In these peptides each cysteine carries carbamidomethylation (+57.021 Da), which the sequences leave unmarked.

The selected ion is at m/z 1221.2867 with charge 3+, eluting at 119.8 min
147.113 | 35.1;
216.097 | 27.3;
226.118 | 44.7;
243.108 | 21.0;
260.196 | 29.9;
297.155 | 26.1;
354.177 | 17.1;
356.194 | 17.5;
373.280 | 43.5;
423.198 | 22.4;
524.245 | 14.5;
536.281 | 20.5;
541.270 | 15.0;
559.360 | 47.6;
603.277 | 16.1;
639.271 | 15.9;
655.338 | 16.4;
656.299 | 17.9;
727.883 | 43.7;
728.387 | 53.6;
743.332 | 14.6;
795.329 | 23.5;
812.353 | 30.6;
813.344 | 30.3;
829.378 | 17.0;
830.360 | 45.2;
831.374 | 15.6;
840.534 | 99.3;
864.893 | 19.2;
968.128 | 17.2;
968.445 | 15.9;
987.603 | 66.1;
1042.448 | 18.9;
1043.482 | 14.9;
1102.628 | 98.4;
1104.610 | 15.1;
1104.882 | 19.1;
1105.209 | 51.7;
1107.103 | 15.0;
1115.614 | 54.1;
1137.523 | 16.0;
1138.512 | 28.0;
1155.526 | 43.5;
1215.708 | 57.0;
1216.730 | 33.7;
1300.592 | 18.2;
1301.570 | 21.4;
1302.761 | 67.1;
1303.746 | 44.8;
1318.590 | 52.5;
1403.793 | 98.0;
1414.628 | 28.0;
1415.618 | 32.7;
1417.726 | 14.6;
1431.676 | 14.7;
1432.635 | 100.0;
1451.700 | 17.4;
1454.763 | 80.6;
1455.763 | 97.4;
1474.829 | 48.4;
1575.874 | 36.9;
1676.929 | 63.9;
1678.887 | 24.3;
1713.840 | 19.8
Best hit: QNIGQN[+0.9840]SSPDIYNPQAGSITTATSLDFPALWLLK
Conf.: highly likely
Molecular formula: C164H253N41O54; Theoretical neutral mass: 3660.8312 Da; Error: +1.9 ppm; Explained intensity: 66%; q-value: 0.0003; Precursor neutral mass: 3660.838 Da; Order not shown by the fragments: Q1-N2, G4-Q5, P9-D10, P14-I19, T23-S24, P28-L30
Assignments:
147.113 | 35.1 (y1);
216.097 | 27.3 (int(AGS));
226.118 | 44.7 (int(PQ));
243.108 | 21.0 (b2);
260.196 | 29.9 (y2);
297.155 | 26.1 (int(PQA));
354.177 | 17.1 (int(PQAG));
356.194 | 17.5 (b3);
373.280 | 43.5 (y3);
423.198 | 22.4 (unknown);
524.245 | 14.5 (b5-NH3);
536.281 | 20.5 (unknown);
541.270 | 15.0 (b5);
559.360 | 47.6 (y4);
603.277 | 16.1 (int(PDIYN));
639.271 | 15.9 (b6-NH3);
655.338 | 16.4 (unknown);
656.299 | 17.9 (b6);
727.883 | 43.7 (unknown);
728.387 | 53.6 (unknown);
743.332 | 14.6 (b7);
795.329 | 23.5 (unknown);
812.353 | 30.6 (b8-H2O);
813.344 | 30.3 (b8-NH3);
829.378 | 17.0 (unknown);
830.360 | 45.2 (b8);
831.374 | 15.6 (unknown);
840.534 | 99.3 (y7);
864.893 | 19.2 (unknown);
968.128 | 17.2 (unknown);
968.445 | 15.9 (unknown);
987.603 | 66.1 (y8);
1042.448 | 18.9 (b10);
1043.482 | 14.9 (unknown);
1102.628 | 98.4 (y9);
1104.610 | 15.1 (unknown);
1104.882 | 19.1 (unknown);
1105.209 | 51.7 (unknown);
1107.103 | 15.0 (y21-NH3 2+);
1115.614 | 54.1 (y21 2+);
1137.523 | 16.0 (b11-H2O);
1138.512 | 28.0 (b11-NH3);
1155.526 | 43.5 (b11);
1215.708 | 57.0 (y10);
1216.730 | 33.7 (unknown);
1300.592 | 18.2 (b12-H2O);
1301.570 | 21.4 (b12-NH3);
1302.761 | 67.1 (unknown);
1303.746 | 44.8 (unknown);
1318.590 | 52.5 (b12);
1403.793 | 98.0 (y12);
1414.628 | 28.0 (b13-H2O);
1415.618 | 32.7 (b13-NH3);
1417.726 | 14.6 (unknown);
1431.676 | 14.7 (unknown);
1432.635 | 100.0 (b13);
1451.700 | 17.4 (unknown);
1454.763 | 80.6 (unknown);
1455.763 | 97.4 (unknown);
1474.829 | 48.4 (y13);
1575.874 | 36.9 (y14);
1676.929 | 63.9 (y15);
1678.887 | 24.3 (unknown);
1713.840 | 19.8 (unknown)

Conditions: Conditions of this sample: material: tempeh; extract: SDS lysate, S-Trap tryptic peptides. Digest: trypsin. MS instrument: Orbitrap Exploris 480 | fragmentation: HCD.